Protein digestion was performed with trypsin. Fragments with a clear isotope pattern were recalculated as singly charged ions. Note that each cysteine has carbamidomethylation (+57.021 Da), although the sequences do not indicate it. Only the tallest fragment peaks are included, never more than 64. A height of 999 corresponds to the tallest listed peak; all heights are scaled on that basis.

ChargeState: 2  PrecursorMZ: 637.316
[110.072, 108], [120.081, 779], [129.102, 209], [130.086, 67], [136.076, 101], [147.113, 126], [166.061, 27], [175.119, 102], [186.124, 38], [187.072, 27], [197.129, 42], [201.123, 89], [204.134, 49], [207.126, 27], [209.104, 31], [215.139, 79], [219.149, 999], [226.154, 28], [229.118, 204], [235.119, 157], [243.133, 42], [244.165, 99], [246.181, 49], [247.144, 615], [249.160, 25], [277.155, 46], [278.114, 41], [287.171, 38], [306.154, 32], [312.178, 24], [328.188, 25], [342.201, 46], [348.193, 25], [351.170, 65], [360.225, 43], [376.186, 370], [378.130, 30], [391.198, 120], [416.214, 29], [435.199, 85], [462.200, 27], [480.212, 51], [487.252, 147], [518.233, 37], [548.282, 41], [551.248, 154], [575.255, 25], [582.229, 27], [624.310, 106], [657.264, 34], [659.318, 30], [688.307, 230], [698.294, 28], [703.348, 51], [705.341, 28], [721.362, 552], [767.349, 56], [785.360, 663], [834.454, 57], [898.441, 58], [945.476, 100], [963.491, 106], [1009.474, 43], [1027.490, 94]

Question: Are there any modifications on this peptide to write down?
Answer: Yes, the peptide carries oxidation on M9.

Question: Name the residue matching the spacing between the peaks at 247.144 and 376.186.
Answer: The two peaks differ by 129.042; this matches glutamate (E), residue mass 129.043.

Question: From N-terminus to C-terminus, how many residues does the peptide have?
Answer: A total of 11 residues.

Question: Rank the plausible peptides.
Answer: FVELPHAEM(ox)GK
ID confidence: 99%

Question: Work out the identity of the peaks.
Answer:
immonium H 110.07
immonium F 120.08
y1-H2O 129.10
y1-NH3 130.09
y1 147.11
y2-H2O 186.12
VE-CO internal 201.12
y2 204.13
PH-CO internal 207.13
HA internal 209.10
EL-CO internal 215.14
a2 219.15
VE internal 229.12
PH internal 235.12
EL internal 243.13
b2 247.14
y3-CH4SO 287.17
PHA internal 306.15
VEL internal 342.20
a3 348.19
y3 351.17
b3 376.19
y4-CH4SO 416.21
PHAE internal 435.20
y4-H2O 462.20
y4 480.21
y5-CH4SO 487.25
y5 551.25
PHAEM(ox) internal 582.23
y6-CH4SO 624.31
y6 688.31
y7-CH4SO 721.36
y7-H2O 767.35
y7 785.36
y8 898.44
y9-CH4SO 963.49
y9-H2O 1009.47
y9 1027.49

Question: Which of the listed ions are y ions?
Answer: y1, y2, y3, y4, y5, y6, y7, y8 and y9.

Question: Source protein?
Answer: Bifunctional glutamate/proline--tRNA ligase (LOC118275379, A0A9R0DQN4, Spodoptera frugiperda), residues 192 to 202 (shared; other genes: 1).

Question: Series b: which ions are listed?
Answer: b2 and b3.

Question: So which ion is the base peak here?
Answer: At m/z 219.149 the ion is a2, which denotes the first 2 residues (FV), charge 1+, minus CO.